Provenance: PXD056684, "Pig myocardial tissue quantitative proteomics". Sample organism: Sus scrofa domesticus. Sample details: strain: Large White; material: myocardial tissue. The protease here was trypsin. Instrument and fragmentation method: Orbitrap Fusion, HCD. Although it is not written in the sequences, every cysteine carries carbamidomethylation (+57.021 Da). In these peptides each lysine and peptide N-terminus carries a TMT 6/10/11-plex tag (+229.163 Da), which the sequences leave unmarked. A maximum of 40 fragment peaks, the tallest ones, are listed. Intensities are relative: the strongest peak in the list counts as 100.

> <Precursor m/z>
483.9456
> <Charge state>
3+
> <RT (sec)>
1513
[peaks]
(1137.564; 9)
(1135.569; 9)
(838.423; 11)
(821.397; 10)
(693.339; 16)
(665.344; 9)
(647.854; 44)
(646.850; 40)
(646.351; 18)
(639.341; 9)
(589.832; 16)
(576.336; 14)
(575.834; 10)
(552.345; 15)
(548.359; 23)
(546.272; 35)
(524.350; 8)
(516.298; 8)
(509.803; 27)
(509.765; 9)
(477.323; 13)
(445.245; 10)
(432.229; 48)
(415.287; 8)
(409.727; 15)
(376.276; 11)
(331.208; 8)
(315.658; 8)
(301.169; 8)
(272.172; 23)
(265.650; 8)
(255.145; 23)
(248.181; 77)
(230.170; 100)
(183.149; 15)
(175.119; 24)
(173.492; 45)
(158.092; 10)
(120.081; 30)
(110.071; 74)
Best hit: SN[Deamidated]NFQKPR
Probability correct: 98%
Modified residues: deamidation on N2
Intensity explained: 41%
Bonds covered: 6 of 7
Precursor neutral mass: 1448.815 Da
Residues whose order the peaks leave open: S1-N2
Labelled peaks: {"175.119": "y1", "272.172": "y2", "509.803": "y6^2", "432.229": "b2", "546.272": "b3", "693.339": "b4", "821.397": "b5", "589.832": "b6^2", "158.092": "y1-NH3", "255.145": "y2-NH3", "665.344": "a4", "120.081": "imm F", "230.170": "intact tag"}